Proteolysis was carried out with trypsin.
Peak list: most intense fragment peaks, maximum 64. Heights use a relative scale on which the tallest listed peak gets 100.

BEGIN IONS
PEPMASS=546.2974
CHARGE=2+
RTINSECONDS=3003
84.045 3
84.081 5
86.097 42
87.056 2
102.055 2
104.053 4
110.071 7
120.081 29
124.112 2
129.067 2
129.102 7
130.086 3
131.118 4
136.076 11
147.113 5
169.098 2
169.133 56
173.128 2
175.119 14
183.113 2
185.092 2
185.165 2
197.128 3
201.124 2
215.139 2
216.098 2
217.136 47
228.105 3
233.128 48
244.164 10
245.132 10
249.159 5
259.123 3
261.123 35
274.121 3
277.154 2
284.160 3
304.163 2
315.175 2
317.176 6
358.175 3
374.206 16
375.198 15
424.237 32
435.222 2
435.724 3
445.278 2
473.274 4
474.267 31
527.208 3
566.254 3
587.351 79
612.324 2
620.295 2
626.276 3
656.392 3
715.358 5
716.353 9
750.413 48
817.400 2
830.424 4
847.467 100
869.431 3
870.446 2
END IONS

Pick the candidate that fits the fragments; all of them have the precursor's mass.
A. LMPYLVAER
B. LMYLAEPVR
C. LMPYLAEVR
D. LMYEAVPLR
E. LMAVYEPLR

Choice A (LMPYLVAER). Compare the matched b and y ions: 9 for A, 4 for B, 7 for C, 4 for D and 4 for E.

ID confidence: 0.99
Labelled peaks:
  847.467 y(7)
  587.351 y(5)
  750.413 y(6)
  233.128 int(PY-CO)
  217.136 a(2)
  86.097 imm. L/I
  261.123 int(PY)
  424.237 y(7)²⁺
  474.267 y(4)
  374.206 int(PYL)
  375.198 y(3)
  175.119 y(1)
  136.076 imm. Y
  245.132 b(2)
  249.159 int(YL-CO)
  104.053 imm. M
  473.274 int(PYLV)
  84.045 imm. E-H2O
  358.175 y(3)-NH3
  102.055 imm. E
  277.154 int(YL)
  304.163 y(2)